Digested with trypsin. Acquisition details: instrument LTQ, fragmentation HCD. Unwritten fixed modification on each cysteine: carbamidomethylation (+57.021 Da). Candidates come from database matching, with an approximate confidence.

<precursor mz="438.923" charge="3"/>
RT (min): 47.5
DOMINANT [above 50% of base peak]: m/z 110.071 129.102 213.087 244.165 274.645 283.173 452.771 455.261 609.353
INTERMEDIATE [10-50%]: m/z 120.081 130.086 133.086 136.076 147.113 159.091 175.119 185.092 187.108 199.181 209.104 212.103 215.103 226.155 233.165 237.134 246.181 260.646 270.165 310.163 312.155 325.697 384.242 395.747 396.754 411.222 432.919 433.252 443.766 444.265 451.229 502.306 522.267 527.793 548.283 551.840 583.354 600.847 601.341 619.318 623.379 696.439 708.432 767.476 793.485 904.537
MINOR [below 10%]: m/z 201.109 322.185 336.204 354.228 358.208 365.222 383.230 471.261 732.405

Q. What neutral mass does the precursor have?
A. By the relation M = (m/z − 1.00728) × 3, M is 1313.747 Da.

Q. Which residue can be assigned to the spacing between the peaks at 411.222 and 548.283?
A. The match is histidine (H): gap 137.061, residue mass 137.059.

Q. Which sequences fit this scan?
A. PDVVHALKPNPK
Match confidence: 99%
Other contenders: none found

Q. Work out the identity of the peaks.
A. Imm-H (110.071); y1-H2O+ (129.102); y1-NH3+ (130.086); y1+ (147.113); a2+ (185.092); int. DV-CO (187.108); int. HA (209.104); int. PN (212.103); b2+ (213.087); int. DV (215.103); y2-H2O+ (226.155); int. VH (237.134); y2+ (244.165); b5++ (274.645); b6++ (310.163); b3+ (312.155); int. HAL (322.185); int. VVH (336.204); y3+ (358.208); a4+ (383.230); y7++ (384.242); b4+ (411.222); parent-H2O+++ (432.919); parent-H2O+++ isotope (433.252); int. DVVH (451.229); y8++ (452.771); y4+ (455.261); y9++ (502.306); b5+ (548.283); y10++ (551.840); y5+ (583.354); y11++ (609.353); b6+ (619.318); y6+ (696.439); b7+ (732.405); y7+ (767.476); y8+ (904.537)

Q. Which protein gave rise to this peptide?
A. Catalase-3 (CAT3, Q42547), residues 152 to 163 (not unique: other genes encoding it, 3).

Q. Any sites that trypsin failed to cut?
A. No, none.

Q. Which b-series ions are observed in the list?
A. b2, b3, b4, b5, b6 and b7.